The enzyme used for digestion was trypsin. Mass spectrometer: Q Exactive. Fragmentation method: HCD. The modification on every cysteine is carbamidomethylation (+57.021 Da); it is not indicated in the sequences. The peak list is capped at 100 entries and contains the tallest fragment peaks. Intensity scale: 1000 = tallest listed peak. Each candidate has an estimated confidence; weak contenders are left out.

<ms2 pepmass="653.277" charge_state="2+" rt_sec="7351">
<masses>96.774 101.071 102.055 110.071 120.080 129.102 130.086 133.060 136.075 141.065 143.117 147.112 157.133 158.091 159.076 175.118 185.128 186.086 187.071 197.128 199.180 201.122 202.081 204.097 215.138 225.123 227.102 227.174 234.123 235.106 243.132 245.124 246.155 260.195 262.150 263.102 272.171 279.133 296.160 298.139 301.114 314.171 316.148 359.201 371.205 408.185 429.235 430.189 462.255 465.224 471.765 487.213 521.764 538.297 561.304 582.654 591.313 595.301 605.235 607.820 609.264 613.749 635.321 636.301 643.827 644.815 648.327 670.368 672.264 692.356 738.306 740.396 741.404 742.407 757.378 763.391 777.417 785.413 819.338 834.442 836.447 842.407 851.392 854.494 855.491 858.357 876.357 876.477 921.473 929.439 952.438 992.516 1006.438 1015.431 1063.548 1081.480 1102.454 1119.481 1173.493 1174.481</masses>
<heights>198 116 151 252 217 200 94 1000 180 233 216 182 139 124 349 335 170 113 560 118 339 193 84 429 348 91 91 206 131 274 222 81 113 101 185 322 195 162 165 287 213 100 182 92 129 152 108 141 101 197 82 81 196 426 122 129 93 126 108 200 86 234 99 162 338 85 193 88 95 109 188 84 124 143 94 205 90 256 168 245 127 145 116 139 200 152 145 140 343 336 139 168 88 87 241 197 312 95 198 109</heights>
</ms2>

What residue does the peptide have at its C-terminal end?
Asparagine [N].

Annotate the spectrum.
y1 +N	133.060
y2 +A	204.097
y4 +PE	430.189
y5 +G	487.213
y10	1119.481
b2 +GE	187.071
b3 +N	301.114
b6 +FSH	672.264
b7 +F	819.338
b8 +G	876.357
b10 +PE	1102.454
b11 +A	1173.493
y2-H2O	186.086
a2	159.076
internal-PEA	298.139
immonium E	102.055
immonium H	110.071
immonium F	120.080

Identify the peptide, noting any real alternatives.
1. GENFSHFGPEAN, 99%

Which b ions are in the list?
b2, b3, b6, b7, b8, b10 and b11.

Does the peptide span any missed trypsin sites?
The peptide contains none.

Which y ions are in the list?
y1, y2, y4, y5 and y10.

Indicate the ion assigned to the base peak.
The identity of the m/z 133.060 peak is y1: the last residue (N), charge 1+.